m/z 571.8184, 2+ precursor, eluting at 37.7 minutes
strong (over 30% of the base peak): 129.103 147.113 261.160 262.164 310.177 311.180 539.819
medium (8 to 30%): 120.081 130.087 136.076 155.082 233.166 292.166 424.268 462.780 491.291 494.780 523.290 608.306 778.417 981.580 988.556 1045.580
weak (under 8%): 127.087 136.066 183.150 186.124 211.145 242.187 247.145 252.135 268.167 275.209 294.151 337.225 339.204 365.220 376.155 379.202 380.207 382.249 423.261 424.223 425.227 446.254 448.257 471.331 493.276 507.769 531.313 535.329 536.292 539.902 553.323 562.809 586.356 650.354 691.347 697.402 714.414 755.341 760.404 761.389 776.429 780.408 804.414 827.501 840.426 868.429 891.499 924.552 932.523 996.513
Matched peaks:
147.113 y1
275.209 y2
535.329 y4
650.354 y5
778.417 y6
891.499 y7
446.254 y7++
988.556 y8
494.780 y8++
1045.580 y9
523.290 y9++
155.082 b2
252.135 b3
365.220 b4
493.276 b5
608.306 b6
755.341 b7
868.429 b8
996.513 b9
129.103 y1-H2O
130.087 y1-NH3
471.331 y4-CH4SO
586.356 y5-CH4SO
714.414 y6-CH4SO
760.404 y6-H2O
761.389 y6-NH3
827.501 y7-CH4SO
924.552 y8-CH4SO
462.780 y8-CH4SO++
981.580 y9-CH4SO
491.291 y9-CH4SO++
691.347 b7-CH4SO
932.523 b9-CH4SO
127.087 a2
337.225 a4
840.426 a8
539.819 parent-CH4SO++
562.809 parent-H2O++
268.167 int GPL
339.204 int PLQ
376.155 int DM[+15.9949]L
Candidate: PGPLQDM[+15.9949]LKK (prob. 0.99)
PTMs: oxidation on M7 | Formula: C50H87N13O15S | Matched intensity: 46% | Protein match: Complexin-1 (CPLX1, O14810) | Neutral mass: 1141.622 Da | Stretches of unproven order: none

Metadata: Sample origin: Homo sapiens. Fragmentation mode: HCD.